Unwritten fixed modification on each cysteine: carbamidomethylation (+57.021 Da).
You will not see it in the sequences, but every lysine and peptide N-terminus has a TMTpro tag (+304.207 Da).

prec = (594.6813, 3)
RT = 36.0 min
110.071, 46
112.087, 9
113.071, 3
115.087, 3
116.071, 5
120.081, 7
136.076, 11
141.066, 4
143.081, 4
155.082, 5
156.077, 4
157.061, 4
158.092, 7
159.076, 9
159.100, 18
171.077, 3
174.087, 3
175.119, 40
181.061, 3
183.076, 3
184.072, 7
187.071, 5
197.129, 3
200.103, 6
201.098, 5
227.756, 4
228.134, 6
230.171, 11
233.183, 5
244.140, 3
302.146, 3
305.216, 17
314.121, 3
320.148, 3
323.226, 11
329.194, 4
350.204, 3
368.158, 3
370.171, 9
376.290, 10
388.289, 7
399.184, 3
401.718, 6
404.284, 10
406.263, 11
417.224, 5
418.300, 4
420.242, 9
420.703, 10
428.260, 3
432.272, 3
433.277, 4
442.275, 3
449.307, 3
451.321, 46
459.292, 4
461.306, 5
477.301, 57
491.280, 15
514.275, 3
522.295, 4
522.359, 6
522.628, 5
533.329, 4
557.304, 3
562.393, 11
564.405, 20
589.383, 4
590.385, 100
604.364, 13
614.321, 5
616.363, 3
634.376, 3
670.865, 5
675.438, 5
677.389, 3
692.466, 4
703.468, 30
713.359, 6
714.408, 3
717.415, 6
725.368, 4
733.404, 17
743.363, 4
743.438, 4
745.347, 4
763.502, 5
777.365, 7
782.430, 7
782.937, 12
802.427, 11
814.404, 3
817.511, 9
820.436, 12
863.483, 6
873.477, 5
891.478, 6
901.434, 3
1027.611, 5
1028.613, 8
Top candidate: GELESAQAQIK
ID confidence: 0.99
Chemical formula: C65[13C]14H134N16[15N]4O25
Error: +2.3 ppm
Explained intensity: 20%
Bond coverage: 9 of 10
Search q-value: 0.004
Protein match: Centrosomal protein of 135 kDa (CEP135, Q66GS9)
Protein's organism: Homo sapiens
Peak identities: 305.22: tag ion | 451.32: y1 | 491.28: b2 | 564.41: y2 | 604.36: b3 | 675.44: y3-NH3 | 692.47: y3 | 733.40: b4 | 763.50: y4 | 802.43: b5-H2O | 820.44: b5 | 863.48: a6 | 891.48: b6

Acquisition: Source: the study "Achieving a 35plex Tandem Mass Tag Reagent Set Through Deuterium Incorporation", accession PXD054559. Taxon: Homo sapiens. Sample details: material: cells. The digest was prepared with trypsin. The spectra were recorded with HCD fragmentation.